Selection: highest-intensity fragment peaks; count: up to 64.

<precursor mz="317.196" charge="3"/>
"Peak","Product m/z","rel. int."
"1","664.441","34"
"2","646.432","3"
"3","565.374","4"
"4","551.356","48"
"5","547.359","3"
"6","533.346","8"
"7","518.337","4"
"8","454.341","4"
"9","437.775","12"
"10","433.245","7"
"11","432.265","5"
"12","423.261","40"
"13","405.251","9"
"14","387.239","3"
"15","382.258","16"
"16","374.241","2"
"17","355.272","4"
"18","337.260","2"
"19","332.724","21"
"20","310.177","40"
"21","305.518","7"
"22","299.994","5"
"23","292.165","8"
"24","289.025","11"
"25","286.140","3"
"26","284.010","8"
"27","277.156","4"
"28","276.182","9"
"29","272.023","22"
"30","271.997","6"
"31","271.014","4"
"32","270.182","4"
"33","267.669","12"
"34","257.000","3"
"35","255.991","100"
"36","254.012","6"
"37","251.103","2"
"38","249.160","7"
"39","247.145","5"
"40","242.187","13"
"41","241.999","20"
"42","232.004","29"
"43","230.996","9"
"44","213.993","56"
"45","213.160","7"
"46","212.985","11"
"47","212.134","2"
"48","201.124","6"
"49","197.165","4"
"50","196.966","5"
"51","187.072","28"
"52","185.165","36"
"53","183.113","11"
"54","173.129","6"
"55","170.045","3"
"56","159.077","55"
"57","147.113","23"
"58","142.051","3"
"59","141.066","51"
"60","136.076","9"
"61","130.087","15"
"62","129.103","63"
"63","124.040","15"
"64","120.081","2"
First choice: GEVLKLYK
Probability: 99%
Formula: C45H76N10O12
Backbone bonds with an ion: 6 of 7
Measured neutral mass: 948.566 Da
Residues the ladder does not order: G1-E2
Identified fragments: 129.103 is y(1)-H2O | 130.087 is y(1)-NH3 | 136.076 is immonium Y | 147.113 is y(1) | 159.077 is a(2) | 187.072 is b(2) | 212.134 is y(3)^2 | 267.669 is y(4)-NH3^2 | 276.182 is y(4)^2 | 286.140 is b(3) | 292.165 is y(2)-H2O | 310.177 is y(2) | 332.724 is y(5)^2 | 355.272 is int. LKL | 382.258 is y(6)^2 | 405.251 is y(3)-H2O | 423.261 is y(3) | 437.775 is y(7)-H2O^2 | 454.341 is int. VLKL | 518.337 is int. LKLY | 533.346 is y(4)-H2O | 551.356 is y(4) | 664.441 is y(5)

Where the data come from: Sample: Homo sapiens. Enzyme: trypsin. Fragmentation was done with HCD.